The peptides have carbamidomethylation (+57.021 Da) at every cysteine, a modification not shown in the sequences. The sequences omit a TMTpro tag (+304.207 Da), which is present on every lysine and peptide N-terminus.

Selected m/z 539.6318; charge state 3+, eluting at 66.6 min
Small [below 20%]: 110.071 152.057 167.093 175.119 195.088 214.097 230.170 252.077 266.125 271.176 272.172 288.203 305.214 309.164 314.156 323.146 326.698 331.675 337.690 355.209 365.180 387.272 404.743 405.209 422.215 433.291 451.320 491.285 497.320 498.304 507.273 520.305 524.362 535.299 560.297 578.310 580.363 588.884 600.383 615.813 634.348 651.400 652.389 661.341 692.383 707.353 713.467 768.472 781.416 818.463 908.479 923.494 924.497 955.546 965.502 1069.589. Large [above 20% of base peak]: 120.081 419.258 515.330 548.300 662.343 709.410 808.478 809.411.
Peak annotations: y1 = 175.119; y2 = 288.203; y3 = 387.272; y4 = 515.330; y5 = 652.389; y5++ = 326.698; y6 = 709.410; y6++ = 355.209; y7 = 808.478; y7++ = 404.743; y8 = 955.546; y9 = 1069.589; y9++ = 535.299; b1 = 419.258; b2 = 548.300; b3 = 662.343; b4 = 809.411; b5 = 908.479; b6 = 965.502; b8++ = 615.813; y2-NH3 = 271.176; y4-H2O = 497.320; y4-NH3 = 498.304; y6-NH3 = 692.383; a2 = 520.305; a3 = 634.348; a4 = 781.416; internal-GH-CO = 167.093; internal-GH = 195.088; internal-HQ = 266.125; internal-GHQ = 323.146; internal-VGHQ = 422.215; immonium H = 110.071; immonium F = 120.081; intact tag = 305.214
Best candidate: NENFVGHQVLR
Estimated confidence: 99%
Theoretical neutral mass: 1615.8755 Da | Mass error: -1.2 ppm | Intensity explained: 78% | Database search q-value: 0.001 | Protein: Carboxypeptidase A1 (Cpa1, Q7TPZ8) | Location: 17-27 | Taxon: Mus musculus | Termini: one end was not made by the enzyme | Stretches of unproven order: none

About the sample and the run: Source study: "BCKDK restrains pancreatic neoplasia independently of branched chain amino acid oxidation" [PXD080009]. Sample organism: Mus musculus. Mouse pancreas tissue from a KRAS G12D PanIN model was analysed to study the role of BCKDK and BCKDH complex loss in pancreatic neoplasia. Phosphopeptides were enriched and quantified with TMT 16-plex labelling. The sample: material: pancreas tissue; extract: phosphopeptide enrichment (Fe-NTA). Enzymatic digestion was performed using trypsin. How were the spectra acquired? On Orbitrap Fusion Lumos, using HCD.